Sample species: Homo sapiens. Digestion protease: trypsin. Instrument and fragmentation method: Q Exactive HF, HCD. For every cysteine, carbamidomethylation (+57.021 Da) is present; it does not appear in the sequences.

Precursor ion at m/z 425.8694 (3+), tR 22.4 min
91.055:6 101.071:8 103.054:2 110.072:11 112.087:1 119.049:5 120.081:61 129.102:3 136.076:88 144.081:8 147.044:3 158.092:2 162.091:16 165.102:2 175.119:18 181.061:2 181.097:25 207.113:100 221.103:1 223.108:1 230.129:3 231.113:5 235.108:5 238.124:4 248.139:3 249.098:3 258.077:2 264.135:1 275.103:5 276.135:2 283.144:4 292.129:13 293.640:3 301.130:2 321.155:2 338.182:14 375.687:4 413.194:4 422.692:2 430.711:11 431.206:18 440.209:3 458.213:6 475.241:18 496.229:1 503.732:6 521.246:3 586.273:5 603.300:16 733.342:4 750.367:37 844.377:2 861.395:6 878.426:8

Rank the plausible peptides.
SFYQFQHYR
Chance of being right: 0.99
Runners-up: none close

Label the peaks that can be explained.
101.07 Imm-Q, 110.07 Imm-H, 112.09 Imm-R-NH3, 120.08 Imm-F, 136.08 Imm-Y, 158.09 y1-NH3, 175.12 y1, 207.11 a2, 235.11 b2, 238.12 y3²⁺, 248.14 internal QF-CO, 264.14 internal YQ-CO, 276.14 internal QF, 292.13 internal YQ, 293.64 y4-NH3²⁺, 301.13 internal HY, 321.16 y2-NH3, 338.18 y2, 375.69 y5²⁺, 413.19 internal FQH, 431.21 y6-NH3²⁺, 458.21 y3-NH3, 475.24 y3, 521.25 y7²⁺, 586.27 y4-NH3, 603.30 y4, 733.34 y5-NH3, 750.37 y5, 861.40 y6-NH3, 878.43 y6

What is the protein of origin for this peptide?
Exosome RNA helicase MTR4 (MTREX, P42285), residues 588 to 596.

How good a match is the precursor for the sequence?
Theory gives m/z 425.8684; the error is then +2.4 ppm.

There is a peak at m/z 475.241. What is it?
The identity of the m/z 475.241 peak is y3: the last 3 residues (HYR), charge 1+.

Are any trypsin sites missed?
No.